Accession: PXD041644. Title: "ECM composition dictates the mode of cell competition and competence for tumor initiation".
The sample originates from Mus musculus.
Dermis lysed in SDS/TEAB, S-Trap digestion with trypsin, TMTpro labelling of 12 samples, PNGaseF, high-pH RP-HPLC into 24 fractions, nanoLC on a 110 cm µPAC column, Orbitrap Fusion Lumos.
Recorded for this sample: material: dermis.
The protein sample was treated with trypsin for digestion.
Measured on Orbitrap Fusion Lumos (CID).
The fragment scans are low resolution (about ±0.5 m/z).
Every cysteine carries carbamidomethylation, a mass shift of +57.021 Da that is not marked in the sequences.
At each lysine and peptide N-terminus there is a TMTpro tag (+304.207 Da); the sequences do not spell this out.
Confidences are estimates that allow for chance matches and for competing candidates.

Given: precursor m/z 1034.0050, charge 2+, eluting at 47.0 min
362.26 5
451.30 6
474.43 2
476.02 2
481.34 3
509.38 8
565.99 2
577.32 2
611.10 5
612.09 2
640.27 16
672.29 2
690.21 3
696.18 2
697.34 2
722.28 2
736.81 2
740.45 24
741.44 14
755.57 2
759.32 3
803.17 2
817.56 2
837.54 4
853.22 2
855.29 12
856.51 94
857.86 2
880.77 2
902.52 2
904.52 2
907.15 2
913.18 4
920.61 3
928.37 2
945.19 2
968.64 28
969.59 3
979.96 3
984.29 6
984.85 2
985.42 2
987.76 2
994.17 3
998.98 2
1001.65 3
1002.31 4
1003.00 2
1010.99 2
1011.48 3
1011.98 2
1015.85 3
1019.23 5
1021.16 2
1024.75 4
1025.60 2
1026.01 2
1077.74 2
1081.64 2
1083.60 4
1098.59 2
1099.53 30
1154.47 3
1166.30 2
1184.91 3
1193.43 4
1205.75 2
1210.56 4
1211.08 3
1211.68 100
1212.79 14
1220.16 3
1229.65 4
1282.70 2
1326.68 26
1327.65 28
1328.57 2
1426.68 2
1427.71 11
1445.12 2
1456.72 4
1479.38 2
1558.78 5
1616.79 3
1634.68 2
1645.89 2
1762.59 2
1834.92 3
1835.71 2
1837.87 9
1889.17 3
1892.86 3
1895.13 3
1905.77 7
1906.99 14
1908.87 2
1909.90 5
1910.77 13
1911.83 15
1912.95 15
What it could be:
1. GFMTN(+0.98)GADIDECK (0.99)
Modified residues: deamidation on N5
Molecular formula: C75[13C]14H141N17[15N]4O30S2
Calculated mass: 2065.9946 Da
Mass error: +0.4 ppm
Matched intensity: 64%
Backbone bonds with an ion: 12 of 12
Taxon: Mus musculus
Stretches of unproven order: none
Fragment assignments:
m/z 1211.68: y8
m/z 856.51: b5
m/z 1099.53: b8
m/z 968.64: y5
m/z 1327.65: b10
m/z 1326.68: y9
m/z 740.45: y3
m/z 640.27: b3
m/z 741.44: b4
m/z 1212.79: y8 M+1
m/z 855.29: y4
m/z 1427.71: y10
m/z 509.38: b2
m/z 451.30: y1
m/z 1558.78: y11
m/z 362.26: b1
m/z 1083.60: y6
m/z 1456.72: b11
m/z 837.54: y4-H2O
m/z 969.59: y5 M+1
m/z 1616.79: b12
m/z 481.34: a2
m/z 1154.47: y7
m/z 1328.57: b10 M+1